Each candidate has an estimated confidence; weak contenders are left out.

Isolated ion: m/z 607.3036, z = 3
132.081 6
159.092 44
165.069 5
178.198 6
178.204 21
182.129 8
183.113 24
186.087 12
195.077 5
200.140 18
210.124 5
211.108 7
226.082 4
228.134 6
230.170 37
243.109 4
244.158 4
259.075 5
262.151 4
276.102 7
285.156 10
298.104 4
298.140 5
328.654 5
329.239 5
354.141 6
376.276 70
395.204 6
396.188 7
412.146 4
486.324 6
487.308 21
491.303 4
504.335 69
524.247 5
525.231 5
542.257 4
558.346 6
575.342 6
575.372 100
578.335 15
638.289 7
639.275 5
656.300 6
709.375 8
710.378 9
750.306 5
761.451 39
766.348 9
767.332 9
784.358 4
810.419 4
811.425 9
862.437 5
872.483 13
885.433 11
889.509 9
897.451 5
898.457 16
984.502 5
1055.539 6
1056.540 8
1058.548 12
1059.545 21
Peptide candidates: {"QVGQENQM(+15.99)QWAQK(+229.16)": 0.99}
Elemental formula: C74[13C]4H123N22[15N]O25S
Precursor mass error: +0.2 ppm
Matched intensity: 67%
Bonds covered: 10 of 12
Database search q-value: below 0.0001
Protein: Maleylacetoacetate isomerase (Gstz1, Q9WVL0)
Organism: Mus musculus
What each peak is:
m/z 376.276: y_1+
m/z 504.335: y_2+
m/z 575.372: y_3+
m/z 761.451: y_4+
m/z 889.509: y_5+
m/z 228.134: b_2+
m/z 285.156: b_3+
m/z 542.257: b_5+
m/z 656.300: b_6+
m/z 784.358: b_7+
m/z 486.324: y_2-H2O+
m/z 487.308: y_2-NH3+
m/z 244.158: y_2-NH3++
m/z 558.346: y_3-NH3+
m/z 872.483: y_5-NH3+
m/z 210.124: b_2-H2O+
m/z 211.108: b_2-NH3+
m/z 395.204: b_4-H2O+
m/z 396.188: b_4-NH3+
m/z 524.247: b_5-H2O+
m/z 525.231: b_5-NH3+
m/z 638.289: b_6-H2O+
m/z 639.275: b_6-NH3+
m/z 766.348: b_7-H2O+
m/z 767.332: b_7-NH3+
m/z 200.140: a_2+
m/z 186.087: int(GQ)
m/z 243.109: int(NQ)
m/z 276.102: int(QM(+15.99))
m/z 159.092: immonium W
m/z 230.170: cleaved tag

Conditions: Sampled organism(s): Mus musculus. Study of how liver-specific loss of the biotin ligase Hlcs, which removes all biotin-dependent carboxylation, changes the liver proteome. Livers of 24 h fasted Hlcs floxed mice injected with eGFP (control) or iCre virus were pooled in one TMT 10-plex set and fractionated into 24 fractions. Sample details: run type: fraction series; material: liver; genotype: Hlcs floxed; time: 24 h fasted; tmt mix: eGFP-injected control and iCre-injected Hlcs liver knockout; fraction: 3. Digestion: trypsin. Spectra were acquired by HCD fragmentation; the instrument was Orbitrap Fusion Lumos.